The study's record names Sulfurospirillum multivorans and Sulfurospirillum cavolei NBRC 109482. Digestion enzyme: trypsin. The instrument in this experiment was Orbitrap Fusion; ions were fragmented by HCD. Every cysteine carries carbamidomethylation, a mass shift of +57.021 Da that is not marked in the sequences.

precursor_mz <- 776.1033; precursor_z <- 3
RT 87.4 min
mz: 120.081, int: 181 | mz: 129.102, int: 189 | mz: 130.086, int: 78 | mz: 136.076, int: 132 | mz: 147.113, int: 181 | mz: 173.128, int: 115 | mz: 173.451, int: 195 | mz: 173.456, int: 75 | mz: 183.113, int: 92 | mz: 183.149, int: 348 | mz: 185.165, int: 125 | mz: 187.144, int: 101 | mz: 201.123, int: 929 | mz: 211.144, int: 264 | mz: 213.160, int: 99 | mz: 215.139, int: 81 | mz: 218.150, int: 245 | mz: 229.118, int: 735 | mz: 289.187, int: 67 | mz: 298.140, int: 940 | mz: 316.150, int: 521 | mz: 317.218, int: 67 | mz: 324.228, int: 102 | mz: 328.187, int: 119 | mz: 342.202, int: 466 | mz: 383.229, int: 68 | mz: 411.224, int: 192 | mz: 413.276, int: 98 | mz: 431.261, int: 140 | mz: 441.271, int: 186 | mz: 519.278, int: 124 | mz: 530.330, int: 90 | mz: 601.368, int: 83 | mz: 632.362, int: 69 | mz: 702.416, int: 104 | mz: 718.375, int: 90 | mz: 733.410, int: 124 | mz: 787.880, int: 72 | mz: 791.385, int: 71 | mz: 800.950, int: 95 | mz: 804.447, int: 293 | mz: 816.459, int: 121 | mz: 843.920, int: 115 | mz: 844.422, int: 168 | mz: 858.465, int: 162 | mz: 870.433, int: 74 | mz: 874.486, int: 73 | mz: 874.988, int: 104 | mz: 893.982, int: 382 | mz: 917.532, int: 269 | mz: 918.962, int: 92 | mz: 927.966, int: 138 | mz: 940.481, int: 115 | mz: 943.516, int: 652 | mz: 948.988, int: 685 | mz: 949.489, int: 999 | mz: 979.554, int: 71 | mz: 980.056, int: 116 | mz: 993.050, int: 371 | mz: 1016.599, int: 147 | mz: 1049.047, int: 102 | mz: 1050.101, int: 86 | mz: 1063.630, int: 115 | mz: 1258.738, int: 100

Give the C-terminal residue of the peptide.
K, lysine.

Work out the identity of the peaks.
mz,ion
147.113,y1 +K
218.150,y2 +A
289.187,y3 +A
519.278,y5 +TE
632.362,y6 +I
733.410,y7 +T
804.447,y8 +A
917.532,y9 +I
1016.599,y10 +V
1258.738,y12 +NK
800.950,y15^2 +ENV
858.465,y16^2 +D
893.982,y17^2 +A
943.516,y18^2 +V
993.050,y19^2 +V
229.118,b2 +LD
342.202,b3 +I
441.271,b4 +V
129.102,y1-18
130.086,y1-17
201.123,a2
413.276,a4
185.165,int(IV-28)
187.144,int(TI-28)
213.160,int(IV)
215.139,int(TI)
328.187,int(DIV)

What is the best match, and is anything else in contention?
LDIVVADENVNKVIATITEAAK, secure, 99%

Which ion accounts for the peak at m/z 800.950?
What appears at m/z 800.950 is y15^2, namely the last 15 residues (ENVNKVIATITEAAK), charge 2+.

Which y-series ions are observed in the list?
y1, y2, y3, y5, y6, y7, y8, y9, y10, y12, y15, y16, y17, y18 and y19.

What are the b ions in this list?
b2, b3 and b4.